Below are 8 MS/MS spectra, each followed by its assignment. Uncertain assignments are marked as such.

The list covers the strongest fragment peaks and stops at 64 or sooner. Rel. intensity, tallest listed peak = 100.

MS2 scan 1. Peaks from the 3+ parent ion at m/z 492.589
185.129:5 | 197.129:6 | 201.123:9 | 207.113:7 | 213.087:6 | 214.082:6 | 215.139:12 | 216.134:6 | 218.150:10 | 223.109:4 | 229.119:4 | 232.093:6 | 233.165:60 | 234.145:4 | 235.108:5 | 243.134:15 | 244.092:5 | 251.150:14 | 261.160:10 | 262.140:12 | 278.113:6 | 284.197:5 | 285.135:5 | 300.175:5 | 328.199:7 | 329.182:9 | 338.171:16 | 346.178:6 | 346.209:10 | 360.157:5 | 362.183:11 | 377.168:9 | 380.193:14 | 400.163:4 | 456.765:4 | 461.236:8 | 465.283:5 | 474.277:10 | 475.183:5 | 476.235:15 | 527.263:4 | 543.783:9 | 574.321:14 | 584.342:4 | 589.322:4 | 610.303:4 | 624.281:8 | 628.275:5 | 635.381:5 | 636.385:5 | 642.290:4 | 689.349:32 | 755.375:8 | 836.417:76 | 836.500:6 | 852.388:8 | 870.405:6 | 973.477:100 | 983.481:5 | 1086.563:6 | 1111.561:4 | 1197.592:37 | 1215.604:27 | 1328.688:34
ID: FLELHFDIDQAK
Confidence: confident
Alternatives: n/a
Explained peaks:
185.129:5 unassigned | 197.129:6 unassigned | 201.123:9 y2-NH3+ | 207.113:7 unassigned | 213.087:6 unassigned | 214.082:6 unassigned | 215.139:12 int. LE-CO | 216.134:6 unassigned | 218.150:10 y2+ | 223.109:4 unassigned | 229.119:4 int. DI | 232.093:6 unassigned | 233.165:60 a2+ | 234.145:4 unassigned | 235.108:5 unassigned | 243.134:15 int. LE | 244.092:5 int. DQ | 251.150:14 int. LH | 261.160:10 b2+ | 262.140:12 unassigned | 278.113:6 unassigned | 284.197:5 unassigned | 285.135:5 int. HF | 300.175:5 unassigned | 328.199:7 y3-H2O+ | 329.182:9 y3-NH3+ | 338.171:16 unassigned | 346.178:6 unassigned | 346.209:10 y3+ | 360.157:5 unassigned | 362.183:11 int. ELH-H2O | 377.168:9 unassigned | 380.193:14 int. ELH | 400.163:4 int. HFD | 456.765:4 unassigned | 461.236:8 y4+ | 465.283:5 unassigned | 474.277:10 unassigned | 475.183:5 unassigned | 476.235:15 unassigned | 527.263:4 int. ELHF | 543.783:9 y9++ | 574.321:14 y5+ | 584.342:4 unassigned | 589.322:4 unassigned | 610.303:4 unassigned | 624.281:8 unassigned | 628.275:5 unassigned | 635.381:5 unassigned | 636.385:5 unassigned | 642.290:4 unassigned | 689.349:32 y6+ | 755.375:8 unassigned | 836.417:76 y7+ | 836.500:6 unassigned | 852.388:8 unassigned | 870.405:6 unassigned | 973.477:100 y8+ | 983.481:5 unassigned | 1086.563:6 y9+ | 1111.561:4 unassigned | 1197.592:37 y10-H2O+ | 1215.604:27 y10+ | 1328.688:34 y11+

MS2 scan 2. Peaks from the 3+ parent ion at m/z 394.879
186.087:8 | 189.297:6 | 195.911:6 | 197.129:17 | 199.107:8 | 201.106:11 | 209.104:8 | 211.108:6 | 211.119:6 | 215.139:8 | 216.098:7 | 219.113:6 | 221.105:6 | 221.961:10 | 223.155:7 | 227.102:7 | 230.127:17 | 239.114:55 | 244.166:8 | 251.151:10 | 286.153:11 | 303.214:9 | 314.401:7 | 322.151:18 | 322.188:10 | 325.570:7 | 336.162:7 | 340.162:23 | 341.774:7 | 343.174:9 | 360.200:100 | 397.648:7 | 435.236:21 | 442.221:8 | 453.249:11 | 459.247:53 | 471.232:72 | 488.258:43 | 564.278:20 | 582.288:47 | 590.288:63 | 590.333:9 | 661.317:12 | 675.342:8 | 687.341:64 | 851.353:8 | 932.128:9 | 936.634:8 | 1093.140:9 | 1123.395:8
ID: THTIELQGQR
Confidence: confident
Alternatives: n/a
Explained peaks:
186.087:8 int. QG | 189.297:6 unassigned | 195.911:6 unassigned | 197.129:17 int. TI-H2O | 199.107:8 unassigned | 201.106:11 unassigned | 209.104:8 unassigned | 211.108:6 unassigned | 211.119:6 a2+ | 215.139:8 int. TI | 216.098:7 unassigned | 219.113:6 unassigned | 221.105:6 b2-H2O+ | 221.961:10 unassigned | 223.155:7 unassigned | 227.102:7 unassigned | 230.127:17 unassigned | 239.114:55 b2+ | 244.166:8 unassigned | 251.151:10 unassigned | 286.153:11 y2-NH3+ | 303.214:9 unassigned | 314.401:7 unassigned | 322.151:18 b3-H2O+ | 322.188:10 unassigned | 325.570:7 unassigned | 336.162:7 unassigned | 340.162:23 b3+ | 341.774:7 unassigned | 343.174:9 y3-NH3+ | 360.200:100 y3+ | 397.648:7 unassigned | 435.236:21 b4-H2O+ | 442.221:8 unassigned | 453.249:11 b4+ | 459.247:53 unassigned | 471.232:72 y4-NH3+ | 488.258:43 y4+ | 564.278:20 b5-H2O+ | 582.288:47 b5+ | 590.288:63 unassigned | 590.333:9 unassigned | 661.317:12 unassigned | 675.342:8 unassigned | 687.341:64 unassigned | 851.353:8 unassigned | 932.128:9 unassigned | 936.634:8 unassigned | 1093.140:9 unassigned | 1123.395:8 unassigned

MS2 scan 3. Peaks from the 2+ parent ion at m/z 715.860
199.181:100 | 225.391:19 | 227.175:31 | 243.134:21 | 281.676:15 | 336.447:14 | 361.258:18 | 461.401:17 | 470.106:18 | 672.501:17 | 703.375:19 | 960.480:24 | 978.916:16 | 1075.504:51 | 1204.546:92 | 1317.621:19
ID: ILEDEQNQQSVK
Confidence: probable
Alternatives: n/a
Explained peaks:
199.181:100 a2+ | 225.391:19 unassigned | 227.175:31 b2+ | 243.134:21 int. LE | 281.676:15 unassigned | 336.447:14 unassigned | 361.258:18 unassigned | 461.401:17 unassigned | 470.106:18 unassigned | 672.501:17 unassigned | 703.375:19 y6+ | 960.480:24 y8+ | 978.916:16 unassigned | 1075.504:51 y9+ | 1204.546:92 y10+ | 1317.621:19 y11+

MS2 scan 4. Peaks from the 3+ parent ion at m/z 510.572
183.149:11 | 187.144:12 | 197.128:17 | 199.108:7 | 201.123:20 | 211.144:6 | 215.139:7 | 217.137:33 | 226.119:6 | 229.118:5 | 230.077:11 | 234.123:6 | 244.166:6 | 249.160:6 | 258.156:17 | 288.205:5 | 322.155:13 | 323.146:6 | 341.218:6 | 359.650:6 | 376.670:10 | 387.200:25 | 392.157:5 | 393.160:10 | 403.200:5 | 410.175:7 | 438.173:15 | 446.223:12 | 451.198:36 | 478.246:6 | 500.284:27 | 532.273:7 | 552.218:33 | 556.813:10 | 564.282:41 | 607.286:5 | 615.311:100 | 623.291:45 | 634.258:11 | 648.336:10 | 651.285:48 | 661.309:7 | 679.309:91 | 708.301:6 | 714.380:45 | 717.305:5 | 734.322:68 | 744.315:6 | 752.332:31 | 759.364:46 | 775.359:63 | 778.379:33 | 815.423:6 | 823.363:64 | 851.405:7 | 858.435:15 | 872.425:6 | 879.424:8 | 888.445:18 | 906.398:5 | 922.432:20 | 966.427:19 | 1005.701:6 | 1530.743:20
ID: DNAHNVTVDLEM[Oxidation]R
Confidence: confident
Alternatives: n/a
Explained peaks:
183.149:11 unassigned | 187.144:12 unassigned | 197.128:17 unassigned | 199.108:7 unassigned | 201.123:20 int. VT | 211.144:6 unassigned | 215.139:7 unassigned | 217.137:33 unassigned | 226.119:6 unassigned | 229.118:5 int. DL | 230.077:11 b2+ | 234.123:6 unassigned | 244.166:6 unassigned | 249.160:6 unassigned | 258.156:17 y2-CH4SO+ | 288.205:5 unassigned | 322.155:13 y2+ | 323.146:6 int. NAH | 341.218:6 unassigned | 359.650:6 unassigned | 376.670:10 b7++ | 387.200:25 y3-CH4SO+ | 392.157:5 unassigned | 393.160:10 unassigned | 403.200:5 unassigned | 410.175:7 unassigned | 438.173:15 b4+ | 446.223:12 unassigned | 451.198:36 y3+ | 478.246:6 unassigned | 500.284:27 y4-CH4SO+ | 532.273:7 unassigned | 552.218:33 b5+ | 556.813:10 unassigned | 564.282:41 y4+ | 607.286:5 unassigned | 615.311:100 y5-CH4SO+ | 623.291:45 a6+ | 634.258:11 b6-NH3+ | 648.336:10 unassigned | 651.285:48 b6+ | 661.309:7 unassigned | 679.309:91 y5+ | 708.301:6 unassigned | 714.380:45 y6-CH4SO+ | 717.305:5 unassigned | 734.322:68 b7-H2O+ | 744.315:6 unassigned | 752.332:31 b7+ | 759.364:46 unassigned | 775.359:63 unassigned | 778.379:33 y6+ | 815.423:6 y7-CH4SO+ | 823.363:64 unassigned | 851.405:7 b8+ | 858.435:15 unassigned | 872.425:6 unassigned | 879.424:8 y7+ | 888.445:18 unassigned | 906.398:5 unassigned | 922.432:20 unassigned | 966.427:19 b9+ | 1005.701:6 unassigned | 1530.743:20 unassigned

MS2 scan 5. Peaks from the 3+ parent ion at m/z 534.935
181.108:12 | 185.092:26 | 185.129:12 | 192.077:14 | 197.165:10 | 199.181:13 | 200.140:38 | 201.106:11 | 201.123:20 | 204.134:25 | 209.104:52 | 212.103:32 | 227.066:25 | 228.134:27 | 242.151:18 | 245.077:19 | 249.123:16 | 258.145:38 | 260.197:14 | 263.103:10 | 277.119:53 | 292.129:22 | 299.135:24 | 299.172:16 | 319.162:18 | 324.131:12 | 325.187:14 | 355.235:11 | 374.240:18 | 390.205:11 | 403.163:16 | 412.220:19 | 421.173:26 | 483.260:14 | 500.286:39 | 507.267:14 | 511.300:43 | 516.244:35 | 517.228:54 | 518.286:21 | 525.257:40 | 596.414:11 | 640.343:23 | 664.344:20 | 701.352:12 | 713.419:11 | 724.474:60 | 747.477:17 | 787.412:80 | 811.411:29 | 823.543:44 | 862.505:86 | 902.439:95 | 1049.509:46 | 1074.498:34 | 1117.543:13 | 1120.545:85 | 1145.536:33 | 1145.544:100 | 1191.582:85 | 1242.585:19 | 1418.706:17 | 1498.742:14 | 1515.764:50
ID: SPNLAAFDFEHNIK
Confidence: confident
Alternatives: n/a
Explained peaks:
181.108:12 unassigned | 185.092:26 b2+ | 185.129:12 unassigned | 192.077:14 unassigned | 197.165:10 unassigned | 199.181:13 unassigned | 200.140:38 unassigned | 201.106:11 unassigned | 201.123:20 unassigned | 204.134:25 unassigned | 209.104:52 unassigned | 212.103:32 unassigned | 227.066:25 unassigned | 228.134:27 unassigned | 242.151:18 unassigned | 245.077:19 unassigned | 249.123:16 unassigned | 258.145:38 unassigned | 260.197:14 y2+ | 263.103:10 unassigned | 277.119:53 unassigned | 292.129:22 unassigned | 299.135:24 b3+ | 299.172:16 int. NLA | 319.162:18 unassigned | 324.131:12 unassigned | 325.187:14 int. PNL | 355.235:11 unassigned | 374.240:18 y3+ | 390.205:11 unassigned | 403.163:16 unassigned | 412.220:19 b4+ | 421.173:26 unassigned | 483.260:14 b5+ | 500.286:39 unassigned | 507.267:14 unassigned | 511.300:43 y4+ | 516.244:35 unassigned | 517.228:54 unassigned | 518.286:21 unassigned | 525.257:40 y8++ | 596.414:11 unassigned | 640.343:23 y5+ | 664.344:20 unassigned | 701.352:12 unassigned | 713.419:11 unassigned | 724.474:60 unassigned | 747.477:17 unassigned | 787.412:80 y6+ | 811.411:29 unassigned | 823.543:44 unassigned | 862.505:86 unassigned | 902.439:95 y7+ | 1049.509:46 y8+ | 1074.498:34 b10-H2O+ | 1117.543:13 unassigned | 1120.545:85 y9+ | 1145.536:33 unassigned | 1145.544:100 unassigned | 1191.582:85 y10+ | 1242.585:19 unassigned | 1418.706:17 y12+ | 1498.742:14 y13-NH3+ | 1515.764:50 y13+

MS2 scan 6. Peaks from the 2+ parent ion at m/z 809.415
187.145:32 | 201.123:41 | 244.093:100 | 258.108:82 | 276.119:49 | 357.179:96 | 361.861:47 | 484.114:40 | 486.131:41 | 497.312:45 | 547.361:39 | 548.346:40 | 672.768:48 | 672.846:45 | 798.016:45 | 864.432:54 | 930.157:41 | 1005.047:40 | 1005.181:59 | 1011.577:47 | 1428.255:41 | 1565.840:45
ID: NEILTLVETLSEQE
Confidence: possible
Alternatives: n/a
Explained peaks:
187.145:32 unassigned | 201.123:41 unassigned | 244.093:100 b2+ | 258.108:82 y2-H2O+ | 276.119:49 y2+ | 357.179:96 b3+ | 361.861:47 unassigned | 484.114:40 unassigned | 486.131:41 unassigned | 497.312:45 unassigned | 547.361:39 unassigned | 548.346:40 unassigned | 672.768:48 unassigned | 672.846:45 unassigned | 798.016:45 unassigned | 864.432:54 unassigned | 930.157:41 unassigned | 1005.047:40 unassigned | 1005.181:59 unassigned | 1011.577:47 unassigned | 1428.255:41 unassigned | 1565.840:45 unassigned

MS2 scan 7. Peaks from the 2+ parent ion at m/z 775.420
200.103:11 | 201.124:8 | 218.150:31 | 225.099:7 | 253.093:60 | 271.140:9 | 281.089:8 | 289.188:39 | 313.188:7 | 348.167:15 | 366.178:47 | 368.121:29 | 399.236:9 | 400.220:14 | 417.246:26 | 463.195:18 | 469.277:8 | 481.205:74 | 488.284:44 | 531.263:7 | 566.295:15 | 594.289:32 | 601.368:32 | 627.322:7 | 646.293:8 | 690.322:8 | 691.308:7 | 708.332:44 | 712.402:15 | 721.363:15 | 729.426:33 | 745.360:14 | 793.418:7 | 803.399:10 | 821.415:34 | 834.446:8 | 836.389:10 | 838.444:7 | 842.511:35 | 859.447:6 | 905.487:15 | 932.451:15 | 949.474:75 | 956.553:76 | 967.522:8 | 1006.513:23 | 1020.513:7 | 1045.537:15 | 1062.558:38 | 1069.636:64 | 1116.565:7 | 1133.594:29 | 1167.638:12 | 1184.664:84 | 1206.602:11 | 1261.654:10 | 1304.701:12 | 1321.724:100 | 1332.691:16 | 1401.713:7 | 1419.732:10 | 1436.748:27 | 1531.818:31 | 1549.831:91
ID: IDHDLNLQLAQAAK
Confidence: confident
Alternatives: n/a
Explained peaks:
200.103:11 int. AQ | 201.124:8 a2+ | 218.150:31 y2+ | 225.099:7 int. DH-CO | 253.093:60 int. DH | 271.140:9 int. AQA | 281.089:8 unassigned | 289.188:39 y3+ | 313.188:7 int. QLA | 348.167:15 b3-H2O+ | 366.178:47 b3+ | 368.121:29 int. DHD | 399.236:9 y4-H2O+ | 400.220:14 y4-NH3+ | 417.246:26 y4+ | 463.195:18 b4-H2O+ | 469.277:8 int. LNLQ | 481.205:74 b4+ | 488.284:44 y5+ | 531.263:7 unassigned | 566.295:15 a5+ | 594.289:32 b5+ | 601.368:32 y6+ | 627.322:7 unassigned | 646.293:8 unassigned | 690.322:8 b6-H2O+ | 691.308:7 b6-NH3+ | 708.332:44 b6+ | 712.402:15 y7-NH3+ | 721.363:15 unassigned | 729.426:33 y7+ | 745.360:14 unassigned | 793.418:7 a7+ | 803.399:10 b7-H2O+ | 821.415:34 b7+ | 834.446:8 unassigned | 836.389:10 unassigned | 838.444:7 unassigned | 842.511:35 y8+ | 859.447:6 unassigned | 905.487:15 unassigned | 932.451:15 b8-NH3+ | 949.474:75 b8+ | 956.553:76 y9+ | 967.522:8 unassigned | 1006.513:23 unassigned | 1020.513:7 unassigned | 1045.537:15 b9-NH3+ | 1062.558:38 b9+ | 1069.636:64 y10+ | 1116.565:7 b10-NH3+ | 1133.594:29 b10+ | 1167.638:12 y11-NH3+ | 1184.664:84 y11+ | 1206.602:11 unassigned | 1261.654:10 b11+ | 1304.701:12 y12-NH3+ | 1321.724:100 y12+ | 1332.691:16 b12+ | 1401.713:7 unassigned | 1419.732:10 y13-NH3+ | 1436.748:27 y13+ | 1531.818:31 unassigned | 1549.831:91 precursor+

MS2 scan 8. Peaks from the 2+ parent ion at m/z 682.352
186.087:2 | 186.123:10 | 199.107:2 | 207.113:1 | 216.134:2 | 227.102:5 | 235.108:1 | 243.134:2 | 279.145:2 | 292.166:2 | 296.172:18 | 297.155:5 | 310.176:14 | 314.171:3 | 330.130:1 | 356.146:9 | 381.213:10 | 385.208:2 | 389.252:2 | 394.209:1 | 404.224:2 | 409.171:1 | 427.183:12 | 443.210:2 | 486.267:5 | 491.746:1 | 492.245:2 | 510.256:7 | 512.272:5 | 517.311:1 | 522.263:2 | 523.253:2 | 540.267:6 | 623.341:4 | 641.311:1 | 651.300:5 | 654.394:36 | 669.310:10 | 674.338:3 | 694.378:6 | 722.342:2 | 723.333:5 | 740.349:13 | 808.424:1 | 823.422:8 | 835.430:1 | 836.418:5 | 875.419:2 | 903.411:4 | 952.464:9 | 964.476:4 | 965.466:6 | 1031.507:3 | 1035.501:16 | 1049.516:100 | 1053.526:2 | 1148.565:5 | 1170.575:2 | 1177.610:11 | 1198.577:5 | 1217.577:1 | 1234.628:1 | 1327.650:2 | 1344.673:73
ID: SKLDELEVDSTK
Confidence: probable
Alternatives: n/a
Explained peaks:
186.087:2 unassigned | 186.123:10 unassigned | 199.107:2 b2-NH3+ | 207.113:1 unassigned | 216.134:2 b2+ | 227.102:5 unassigned | 235.108:1 unassigned | 243.134:2 unassigned | 279.145:2 unassigned | 292.166:2 unassigned | 296.172:18 unassigned | 297.155:5 unassigned | 310.176:14 unassigned | 314.171:3 unassigned | 330.130:1 unassigned | 356.146:9 unassigned | 381.213:10 unassigned | 385.208:2 unassigned | 389.252:2 unassigned | 394.209:1 unassigned | 404.224:2 unassigned | 409.171:1 unassigned | 427.183:12 unassigned | 443.210:2 unassigned | 486.267:5 unassigned | 491.746:1 unassigned | 492.245:2 unassigned | 510.256:7 unassigned | 512.272:5 unassigned | 517.311:1 unassigned | 522.263:2 unassigned | 523.253:2 unassigned | 540.267:6 unassigned | 623.341:4 unassigned | 641.311:1 unassigned | 651.300:5 unassigned | 654.394:36 unassigned | 669.310:10 unassigned | 674.338:3 unassigned | 694.378:6 unassigned | 722.342:2 unassigned | 723.333:5 unassigned | 740.349:13 unassigned | 808.424:1 unassigned | 823.422:8 unassigned | 835.430:1 unassigned | 836.418:5 unassigned | 875.419:2 unassigned | 903.411:4 unassigned | 952.464:9 unassigned | 964.476:4 unassigned | 965.466:6 unassigned | 1031.507:3 unassigned | 1035.501:16 y9+ | 1049.516:100 unassigned | 1053.526:2 unassigned | 1148.565:5 y10+ | 1170.575:2 unassigned | 1177.610:11 unassigned | 1198.577:5 unassigned | 1217.577:1 b11+ | 1234.628:1 unassigned | 1327.650:2 unassigned | 1344.673:73 unassigned

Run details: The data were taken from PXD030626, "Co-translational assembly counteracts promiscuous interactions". Biological source: Saccharomyces cerevisiae. The study asks whether structural motifs in yeast nucleoporins drive co-translational assembly of nuclear pore subcomplexes. Quantitative mass spectrometry of StrepII-tagged Nsp1 pull-downs compared complex composition between Nup57 wild-type and Nup57 mutant strains (alpha-beta domain deletion and CCS1 chimeras with Nup82). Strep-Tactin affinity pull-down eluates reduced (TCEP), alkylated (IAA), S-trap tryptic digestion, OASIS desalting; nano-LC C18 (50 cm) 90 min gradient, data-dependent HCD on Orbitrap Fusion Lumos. Proteins were proteolysed with trypsin. Spectra from Orbitrap Fusion Lumos. These are deconvoluted peaks, so an ion of higher charge, the precursor included, can appear at its 1+ m/z.